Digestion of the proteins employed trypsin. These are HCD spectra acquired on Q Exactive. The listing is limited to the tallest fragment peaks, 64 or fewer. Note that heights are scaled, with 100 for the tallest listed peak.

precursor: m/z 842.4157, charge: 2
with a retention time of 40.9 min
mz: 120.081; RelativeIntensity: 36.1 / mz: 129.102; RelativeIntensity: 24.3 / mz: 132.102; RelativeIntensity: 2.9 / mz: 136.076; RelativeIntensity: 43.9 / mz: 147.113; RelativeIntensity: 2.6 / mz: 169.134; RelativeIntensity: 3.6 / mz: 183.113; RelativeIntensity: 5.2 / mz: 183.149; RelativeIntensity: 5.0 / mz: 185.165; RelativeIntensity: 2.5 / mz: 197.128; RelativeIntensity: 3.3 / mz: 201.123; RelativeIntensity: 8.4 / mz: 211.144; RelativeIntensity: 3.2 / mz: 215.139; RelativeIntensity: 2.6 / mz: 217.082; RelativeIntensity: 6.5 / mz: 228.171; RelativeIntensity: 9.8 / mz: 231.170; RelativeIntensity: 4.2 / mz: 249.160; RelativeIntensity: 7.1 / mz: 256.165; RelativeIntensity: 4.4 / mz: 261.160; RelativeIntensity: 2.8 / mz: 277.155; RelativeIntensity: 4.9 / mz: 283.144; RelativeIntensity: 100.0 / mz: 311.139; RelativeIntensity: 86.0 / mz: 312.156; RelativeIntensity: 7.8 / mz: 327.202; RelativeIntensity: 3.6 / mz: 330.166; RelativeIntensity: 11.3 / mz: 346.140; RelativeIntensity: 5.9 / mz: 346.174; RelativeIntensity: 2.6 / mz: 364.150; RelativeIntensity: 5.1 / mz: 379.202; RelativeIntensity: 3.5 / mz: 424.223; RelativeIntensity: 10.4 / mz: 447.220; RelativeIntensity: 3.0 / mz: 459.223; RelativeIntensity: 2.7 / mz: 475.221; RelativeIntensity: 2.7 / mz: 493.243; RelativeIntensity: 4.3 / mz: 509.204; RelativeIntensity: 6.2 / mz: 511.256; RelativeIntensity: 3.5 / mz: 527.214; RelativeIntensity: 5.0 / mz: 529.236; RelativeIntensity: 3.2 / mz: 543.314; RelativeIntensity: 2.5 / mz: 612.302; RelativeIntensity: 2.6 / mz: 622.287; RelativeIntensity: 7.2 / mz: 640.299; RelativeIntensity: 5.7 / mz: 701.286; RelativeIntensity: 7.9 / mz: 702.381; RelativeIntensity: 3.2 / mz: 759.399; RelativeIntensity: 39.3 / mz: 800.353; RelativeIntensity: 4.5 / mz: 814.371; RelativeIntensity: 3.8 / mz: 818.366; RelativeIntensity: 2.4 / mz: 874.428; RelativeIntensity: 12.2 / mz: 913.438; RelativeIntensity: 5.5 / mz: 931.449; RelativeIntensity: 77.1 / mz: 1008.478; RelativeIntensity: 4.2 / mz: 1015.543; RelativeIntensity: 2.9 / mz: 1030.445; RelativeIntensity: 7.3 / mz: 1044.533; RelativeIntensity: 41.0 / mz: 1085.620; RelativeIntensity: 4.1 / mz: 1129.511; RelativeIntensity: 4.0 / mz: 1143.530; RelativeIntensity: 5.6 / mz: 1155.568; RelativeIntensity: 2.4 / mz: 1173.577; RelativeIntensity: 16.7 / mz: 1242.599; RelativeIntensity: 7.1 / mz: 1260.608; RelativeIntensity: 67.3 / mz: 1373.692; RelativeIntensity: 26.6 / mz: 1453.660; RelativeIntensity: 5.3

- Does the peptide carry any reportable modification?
  No, none to report.

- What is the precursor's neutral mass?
  From (m/z − 1.00728) × 2 we get 1682.817 Da.

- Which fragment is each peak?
  283.144 [a2] | 311.139 [b2] | 931.449 [y9] | 1260.608 [y12] | 136.076 [immonium Y] | 1044.533 [y10] | 759.399 [y7] | 120.081 [immonium F] | 1373.692 [y13] | 1173.577 [y11] | 874.428 [y8] | 330.166 [ISE internal] | 424.223 [b3] | 201.123 [IS internal] | 312.156 [ISE-H2O internal] | 622.287 [b5-H2O] | 249.160 [YI-CO internal] | 1242.599 [y12-H2O] | 217.082 [SE internal] | 640.299 [b5] | 913.438 [y9-H2O] | 1453.660 [b13] | 183.113 [IS-H2O internal] | 277.155 [YI internal] | 493.243 [b4-H2O] | 231.170 [y2] | 511.256 [b4] | 702.381 [y6] | 132.102 [y1] | 612.302 [a5] | 1155.568 [y11-H2O]

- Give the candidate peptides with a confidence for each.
  1. FYISEIGDGGREEVI - near certain, 99%

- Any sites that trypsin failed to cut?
  missed=1; after R11.